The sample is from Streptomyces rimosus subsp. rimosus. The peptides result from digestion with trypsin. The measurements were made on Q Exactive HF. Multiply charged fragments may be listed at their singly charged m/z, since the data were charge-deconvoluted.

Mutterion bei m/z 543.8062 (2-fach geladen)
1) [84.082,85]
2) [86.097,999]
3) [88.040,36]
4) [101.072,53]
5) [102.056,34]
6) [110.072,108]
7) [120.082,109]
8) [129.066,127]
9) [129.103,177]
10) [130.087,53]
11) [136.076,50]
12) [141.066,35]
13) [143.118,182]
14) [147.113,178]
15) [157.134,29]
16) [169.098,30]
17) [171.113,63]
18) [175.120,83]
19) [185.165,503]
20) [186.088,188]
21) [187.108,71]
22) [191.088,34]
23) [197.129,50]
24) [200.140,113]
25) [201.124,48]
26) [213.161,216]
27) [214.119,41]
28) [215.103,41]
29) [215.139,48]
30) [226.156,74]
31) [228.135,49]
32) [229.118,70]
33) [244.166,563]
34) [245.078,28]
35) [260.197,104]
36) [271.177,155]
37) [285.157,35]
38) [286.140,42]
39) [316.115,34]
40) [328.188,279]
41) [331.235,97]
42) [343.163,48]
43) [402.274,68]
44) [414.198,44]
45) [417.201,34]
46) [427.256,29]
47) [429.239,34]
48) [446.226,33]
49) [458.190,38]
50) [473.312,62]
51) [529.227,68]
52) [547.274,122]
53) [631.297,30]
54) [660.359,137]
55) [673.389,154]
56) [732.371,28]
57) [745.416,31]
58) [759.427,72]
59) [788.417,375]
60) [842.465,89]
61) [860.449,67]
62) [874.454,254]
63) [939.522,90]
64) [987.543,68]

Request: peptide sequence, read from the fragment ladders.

With m/z 543.8062 and charge 2+, the precursor has a neutral mass of 1085.598 Da.

y series, read from the C-terminus, beginning at water plus a proton (19.018):
y1 147.113: +128.095 = K
y2 244.166: +97.053 = P
y4 446.226: +202.060 = a gap that fits A + M, or D + S (order open)
y5 547.274: +101.048 = T
y6 660.359: +113.085 = L/I
y7 759.427: +99.068 = V
y8 874.454: +115.027 = D
y9 987.543: +113.089 = L/I
MH+ minus the last y ion: 99.06 = V

From the N-terminus, the b series, with one proton (1.007) as its origin:
b2 213.161: +212.154 = a gap that fits L/I + V (order open)
b3 328.188: +115.027 = D
b4 427.256: +99.068 = V

These singly charged ions give only part of the sequence: VLDVLT(202.060 Da)PK. L is written for L/I.

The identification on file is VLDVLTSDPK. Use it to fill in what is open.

SD accounts for the 202.060 gap (calc. 202.059).
The whole peptide comes to 1085.597 Da, against 1085.598 measured.

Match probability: 99%
Assigned peaks: 86.097: imm(L/I) | 244.166: y2 | 185.165: a2 | 328.188: b3 | 874.454: y8 | 213.161: b2 | 147.113: y1 | 129.103: y1-H2O | 660.359: y6 | 547.274: y5 | 84.082: imm(K-NH3) | 226.156: y2-H2O | 759.427: y7 | 187.108: int. DV-CO | 229.118: int. LD | 987.543: y9 | 130.087: y1-NH3 | 197.129: int. LT-H2O | 201.124: int. LD-CO | 215.139: int. LT | 215.103: int. DV | 88.040: imm(D) | 429.239: int. DVLT | 417.201: int. LTSD | 446.226: y4 | 427.256: b4